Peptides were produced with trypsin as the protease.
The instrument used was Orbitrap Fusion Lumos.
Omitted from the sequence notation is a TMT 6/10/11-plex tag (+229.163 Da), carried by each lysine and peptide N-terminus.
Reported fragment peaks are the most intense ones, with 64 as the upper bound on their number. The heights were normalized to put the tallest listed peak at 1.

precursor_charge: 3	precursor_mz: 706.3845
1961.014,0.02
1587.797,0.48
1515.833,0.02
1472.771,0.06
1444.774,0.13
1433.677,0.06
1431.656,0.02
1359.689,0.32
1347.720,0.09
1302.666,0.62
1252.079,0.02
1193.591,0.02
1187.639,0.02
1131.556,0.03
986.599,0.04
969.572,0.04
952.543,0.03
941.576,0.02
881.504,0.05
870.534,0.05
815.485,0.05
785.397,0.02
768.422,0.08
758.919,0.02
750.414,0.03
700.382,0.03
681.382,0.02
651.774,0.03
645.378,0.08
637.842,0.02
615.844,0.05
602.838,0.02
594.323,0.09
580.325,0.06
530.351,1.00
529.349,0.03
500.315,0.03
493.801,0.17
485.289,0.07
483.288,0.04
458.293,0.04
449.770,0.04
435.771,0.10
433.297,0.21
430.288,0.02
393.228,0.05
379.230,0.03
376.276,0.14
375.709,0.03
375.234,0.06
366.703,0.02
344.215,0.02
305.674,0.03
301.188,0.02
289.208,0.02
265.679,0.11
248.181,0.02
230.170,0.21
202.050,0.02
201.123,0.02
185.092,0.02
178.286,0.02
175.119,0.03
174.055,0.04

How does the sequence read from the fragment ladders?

For precursor m/z 706.3845 and charge 3+: neutral mass 2116.132 Da.

Reading from the C-terminal end, the y series starts at water plus a proton (19.018):
y1 376.276: +357.258 = K(+229.16)
y2 433.297: +57.021 = G
y3 530.351: +97.054 = P
y4 645.378: +115.027 = D
y6 815.485: +170.107 = possibly A + V, or G + L/I
Gap between the last y ion and the whole peptide (MH+): 1301.65 = an open gap

Take a proton (1.007) as the start and read the b series from the N-terminus:
b1 344.215: +343.208 = N with the terminal +229.16
b2 500.315: +156.100 = R
b(n) 969.572: +469.257 = an open gap
b(n) 1187.639: +218.067 = possibly A + M(+15.99), or M + S
b(n) 1302.666: +115.027 = D
b(n) 1359.689: +57.023 = G
b(n) 1472.771: +113.082 = L/I
b(n) 1587.797: +115.026 = D
What is left from the last b ion to MH+ less water: 511.33 = an open gap

Reading, N- to C-terminus: NR<469.257><218.067>DGLDPGK (unresolved stretches are given as masses). Each L may be isoleucine.

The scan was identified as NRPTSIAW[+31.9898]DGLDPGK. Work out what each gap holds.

PTSIA weighs 469.254, for the gap of 469.257.
W[+31.9898] weighs 218.069, for the gap of 218.067.
Calculated mass 2116.132 Da; observed 2116.132 Da.

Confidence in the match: 0.90
Assignments: 201.123 = int SI | 230.170 = whole tag | 265.679 = y3(2+) | 344.215 = b1 | 376.276 = y1 | 393.228 = b5(2+) | 433.297 = y2 | 449.770 = b6(2+) | 483.288 = b2-NH3 | 485.289 = b7(2+) | 500.315 = b2 | 530.351 = y3 | 594.323 = b8(2+) | 645.378 = y4 | 700.382 = precursor-H2O(3+) | 768.422 = b5-NH3 | 785.397 = b12-H2O(2+) | 815.485 = y6 | 881.504 = b6-NH3 | 941.576 = a7 | 952.543 = b7-NH3 | 969.572 = b7 | 1131.556 = y8-NH3 | 1187.639 = b8 | 1302.666 = b9 | 1359.689 = b10 | 1444.774 = a11 | 1472.771 = b11 | 1587.797 = b12